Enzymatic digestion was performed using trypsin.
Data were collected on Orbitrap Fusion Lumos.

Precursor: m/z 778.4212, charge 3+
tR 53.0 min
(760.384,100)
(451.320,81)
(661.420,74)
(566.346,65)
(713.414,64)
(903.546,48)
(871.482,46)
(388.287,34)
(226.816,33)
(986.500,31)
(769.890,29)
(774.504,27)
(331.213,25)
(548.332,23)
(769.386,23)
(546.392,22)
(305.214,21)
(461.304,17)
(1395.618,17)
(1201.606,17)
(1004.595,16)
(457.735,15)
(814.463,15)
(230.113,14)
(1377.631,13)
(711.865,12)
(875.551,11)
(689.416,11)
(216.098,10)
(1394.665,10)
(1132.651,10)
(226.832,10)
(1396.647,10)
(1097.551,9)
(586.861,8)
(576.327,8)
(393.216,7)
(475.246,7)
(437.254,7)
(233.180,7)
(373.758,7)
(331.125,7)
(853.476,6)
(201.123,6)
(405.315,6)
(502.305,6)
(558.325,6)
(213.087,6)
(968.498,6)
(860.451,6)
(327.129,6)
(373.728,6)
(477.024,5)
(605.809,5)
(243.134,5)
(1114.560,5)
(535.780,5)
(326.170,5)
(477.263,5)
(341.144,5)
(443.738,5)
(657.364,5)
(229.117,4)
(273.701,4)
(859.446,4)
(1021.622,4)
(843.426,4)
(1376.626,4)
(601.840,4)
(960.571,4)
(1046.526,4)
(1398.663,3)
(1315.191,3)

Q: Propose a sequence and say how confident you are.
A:
1) LK[TMTpro]DLETQSQDGTFDK[TMTpro] (confident, 99%)

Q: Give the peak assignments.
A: 201.123 is DL-CO internal, 216.098 is QS internal, 229.117 is DL internal, 230.113 is TQ internal, 243.134 is LE internal, 273.701 is b2^2, 305.214 is cleaved tag, 331.125 is SQD internal, 331.213 is b3^2, 451.320 is y1, 546.392 is b2, 548.332 is y2-H2O, 566.346 is y2, 661.420 is b3, 713.414 is y3, 774.504 is b4, 814.463 is y4, 853.476 is y5-H2O, 871.482 is y5, 875.551 is a5, 903.546 is b5, 968.498 is y6-H2O, 1004.595 is b6, 1097.551 is y7-NH3, 1114.560 is y7, 1132.651 is b7, 1201.606 is y8

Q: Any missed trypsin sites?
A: Count: 1. Location: after K2.

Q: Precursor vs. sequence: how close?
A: The calculated m/z comes out at 778.4209, for an error of +0.4 ppm.

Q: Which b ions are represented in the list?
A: b2, b3, b4, b5, b6 and b7.

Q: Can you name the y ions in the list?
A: y1, y2, y3, y4, y5, y7 and y8.